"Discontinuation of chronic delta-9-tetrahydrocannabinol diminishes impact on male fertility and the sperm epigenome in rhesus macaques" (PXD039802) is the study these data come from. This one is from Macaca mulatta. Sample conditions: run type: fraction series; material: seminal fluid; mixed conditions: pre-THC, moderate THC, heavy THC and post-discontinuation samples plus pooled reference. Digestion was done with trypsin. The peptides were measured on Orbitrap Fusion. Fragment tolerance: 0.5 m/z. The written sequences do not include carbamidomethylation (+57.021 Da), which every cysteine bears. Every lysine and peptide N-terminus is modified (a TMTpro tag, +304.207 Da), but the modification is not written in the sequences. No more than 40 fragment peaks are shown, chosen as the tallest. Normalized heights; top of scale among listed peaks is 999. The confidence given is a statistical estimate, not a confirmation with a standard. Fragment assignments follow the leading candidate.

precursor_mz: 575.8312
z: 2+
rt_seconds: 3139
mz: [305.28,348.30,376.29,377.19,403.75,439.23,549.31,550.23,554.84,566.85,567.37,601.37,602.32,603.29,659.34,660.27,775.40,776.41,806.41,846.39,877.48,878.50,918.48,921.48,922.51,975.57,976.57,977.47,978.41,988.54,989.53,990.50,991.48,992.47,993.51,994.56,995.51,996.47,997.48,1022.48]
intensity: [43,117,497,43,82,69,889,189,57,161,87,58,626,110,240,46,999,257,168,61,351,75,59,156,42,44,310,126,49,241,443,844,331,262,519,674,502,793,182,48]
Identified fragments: y5 = 549.31 | y7 +PE = 775.40 | b1 +A = 376.29 | b3 +PE = 602.32 | b4 +G = 659.34 | b5 +F = 806.41 | b6 +A = 877.48 | b7 +V = 976.57 | a1 = 348.30 | prec-H2O^2+ = 566.85 | b1 13C = 377.19 | y5 13C = 550.23 | b3 13C = 603.29 | y7 13C = 776.41 | b6 13C = 878.50 | b7 13C = 977.47
ID: APEGFAVR (prob. 0.99)
Monoisotopic mass: 1149.6467 Da
Explained intensity: 48%
Bonds covered: 6 of 7